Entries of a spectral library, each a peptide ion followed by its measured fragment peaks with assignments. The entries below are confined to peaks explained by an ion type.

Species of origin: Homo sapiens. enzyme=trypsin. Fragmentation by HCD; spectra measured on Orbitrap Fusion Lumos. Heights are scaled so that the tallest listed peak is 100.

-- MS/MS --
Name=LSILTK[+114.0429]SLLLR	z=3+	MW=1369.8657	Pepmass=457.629
    173.128 = 68 [a2]
    175.119 = 32 [y1]
    201.123 = 50 [b2]
    288.202 = 53 [y2]
    401.285 = 58 [y3]
    422.271 = 24 [y6 2+]
    472.798 = 23 [y7 2+]
    473.303 = 24 [y7 2+ M+1]
    514.369 = 35 [y4]
    601.403 = 100 [y5]
    944.589 = 53 [y7]
    1057.678 = 42 [y8]
Assignment confidence: 99%